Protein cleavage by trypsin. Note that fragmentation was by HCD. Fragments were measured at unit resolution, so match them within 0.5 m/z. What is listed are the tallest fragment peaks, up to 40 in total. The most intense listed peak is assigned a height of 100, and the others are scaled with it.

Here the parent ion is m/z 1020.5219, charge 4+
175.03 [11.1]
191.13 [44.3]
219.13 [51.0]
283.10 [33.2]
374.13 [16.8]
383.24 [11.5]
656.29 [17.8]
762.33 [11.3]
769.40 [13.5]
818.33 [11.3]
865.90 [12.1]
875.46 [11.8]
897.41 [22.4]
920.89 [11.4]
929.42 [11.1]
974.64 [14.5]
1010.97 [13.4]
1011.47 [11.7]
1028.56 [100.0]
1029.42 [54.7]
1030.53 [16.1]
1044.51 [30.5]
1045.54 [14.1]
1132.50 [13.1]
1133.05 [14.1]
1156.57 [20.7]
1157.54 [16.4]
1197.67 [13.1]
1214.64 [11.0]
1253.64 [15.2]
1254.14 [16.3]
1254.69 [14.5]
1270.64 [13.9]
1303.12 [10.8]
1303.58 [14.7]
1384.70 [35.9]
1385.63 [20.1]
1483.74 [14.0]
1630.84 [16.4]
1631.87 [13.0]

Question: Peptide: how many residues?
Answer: Its length is 34 residues.

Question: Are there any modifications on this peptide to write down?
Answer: Yes, it is modified: carbamidomethylation on C29.

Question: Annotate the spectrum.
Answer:
175.03,y1
383.24,y3
818.33,y6
1028.56,y8
1156.57,y9
1270.64,y10
1384.70,y11
1483.74,y12
1630.84,y13
929.42,y15^2+
1010.97,y16^2+
1133.05,y18^2+
1303.58,y21^2+
219.13,b2
1214.64,b11
1011.47,y8-NH3
191.13,a2
1253.64,y20^2+ or y10-NH3
1029.42,y8 M+1
1157.54,y9 M+1
1385.63,y11 M+1
1631.87,y13 M+1

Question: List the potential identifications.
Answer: AFVPGQPFELQFLVLENEYQVFVNNKPIC[+57.0215]QFAHR
Reliability: near certain